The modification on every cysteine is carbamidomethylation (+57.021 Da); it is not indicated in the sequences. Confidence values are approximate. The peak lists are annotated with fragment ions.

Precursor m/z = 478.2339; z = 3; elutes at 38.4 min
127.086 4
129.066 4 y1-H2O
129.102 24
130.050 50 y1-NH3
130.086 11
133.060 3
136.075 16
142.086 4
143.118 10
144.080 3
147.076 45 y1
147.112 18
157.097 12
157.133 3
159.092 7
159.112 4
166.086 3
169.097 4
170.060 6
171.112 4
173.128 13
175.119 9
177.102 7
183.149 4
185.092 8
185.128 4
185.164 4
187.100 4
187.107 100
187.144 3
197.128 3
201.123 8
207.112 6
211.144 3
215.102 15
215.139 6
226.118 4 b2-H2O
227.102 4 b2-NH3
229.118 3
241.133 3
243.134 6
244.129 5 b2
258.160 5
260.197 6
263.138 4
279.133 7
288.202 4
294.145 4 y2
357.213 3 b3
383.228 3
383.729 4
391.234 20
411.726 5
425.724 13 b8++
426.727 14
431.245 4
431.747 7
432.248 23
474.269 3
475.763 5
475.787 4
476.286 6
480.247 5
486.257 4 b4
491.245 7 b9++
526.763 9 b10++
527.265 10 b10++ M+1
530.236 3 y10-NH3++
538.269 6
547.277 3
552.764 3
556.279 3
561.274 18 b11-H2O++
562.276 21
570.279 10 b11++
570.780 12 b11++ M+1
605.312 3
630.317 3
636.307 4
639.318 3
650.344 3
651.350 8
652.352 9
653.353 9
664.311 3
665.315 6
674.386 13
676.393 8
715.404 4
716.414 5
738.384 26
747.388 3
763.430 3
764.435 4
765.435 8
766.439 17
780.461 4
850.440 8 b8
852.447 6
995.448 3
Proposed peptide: KDLELGGHMASFQ - 99%
Modifications: none
Formula: C62H97N17O20S
Calculated monoisotopic mass: 1431.6816 Da
Precursor mass error: -1.2 ppm
Matched intensity: 24%
Bonds covered: 8 of 12
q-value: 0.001
Protein: Pyruvate dehydrogenase E1 component (aceE, P0AFG9)
Organism: Escherichia coli
Precursor neutral mass: 1431.680 Da
Cleavage: one end was not made by the enzyme
Residues whose order the peaks leave open: K1-D2, L5-H8

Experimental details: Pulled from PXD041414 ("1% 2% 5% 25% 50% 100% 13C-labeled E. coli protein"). The sample analysed here came from Escherichia coli. Sample conditions: material: cells; medium: M9 minimal medium with glucose; extract: TCA-acetone protein extract, FASP tryptic digest; treatment: 13C-glucose labelling; dose: 5% 13C atom abundance. The enzyme used for digestion was trypsin. Data were collected with HCD fragmentation on Orbitrap Fusion.